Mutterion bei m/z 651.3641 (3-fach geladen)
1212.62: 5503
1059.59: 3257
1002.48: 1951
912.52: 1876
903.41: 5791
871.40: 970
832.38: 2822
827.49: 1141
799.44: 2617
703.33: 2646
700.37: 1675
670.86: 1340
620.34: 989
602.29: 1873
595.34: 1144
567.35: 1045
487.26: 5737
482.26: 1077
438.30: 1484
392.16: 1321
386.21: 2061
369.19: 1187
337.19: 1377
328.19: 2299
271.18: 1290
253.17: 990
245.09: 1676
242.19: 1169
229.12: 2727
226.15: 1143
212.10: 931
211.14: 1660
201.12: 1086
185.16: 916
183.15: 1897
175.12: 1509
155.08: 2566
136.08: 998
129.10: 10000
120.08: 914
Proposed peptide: [Carbamyl]-KVEVIKPLVAETDTPNR
ID confidence: 99%
Calculated monoisotopic mass: 1951.0738 Da; Mass error: -1.7 ppm; Cleavages seen: 11 of 16; Species: Homo sapiens
Marked peaks:
y(8) 903.41
y(4) 487.26
y(11) 1212.62
y(7) 832.38
VE internal 229.12
y(6) 703.33
VEV internal 328.19
y(3) 386.21
y(9) 1002.48
PL-CO internal 183.15
y(5) 602.29
PL internal 211.14
y(1) 175.12
VIKP internal 438.30
y(12)++ 670.86
b(2) 271.18
y(3)-NH3 369.19
IK internal 242.19
b(5)-NH3 595.34
KP internal 226.15
VE-CO internal 201.12
b(4)-NH3 482.26
b(2)-H2O 253.17
PN internal 212.10

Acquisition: Derived from Homo sapiens. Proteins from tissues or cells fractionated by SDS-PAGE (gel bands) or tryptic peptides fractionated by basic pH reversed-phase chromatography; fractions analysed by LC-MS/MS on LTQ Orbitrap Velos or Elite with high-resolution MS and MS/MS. Sample details: clinical group: histologically normal; time: fetal; material: testis; extract: basic reversed-phase peptide fractionation; method: basic reversed-phase fractionation, LTQ Orbitrap Elite; fraction: 04. Cleavage enzyme: trypsin. Peptides were fragmented with HCD.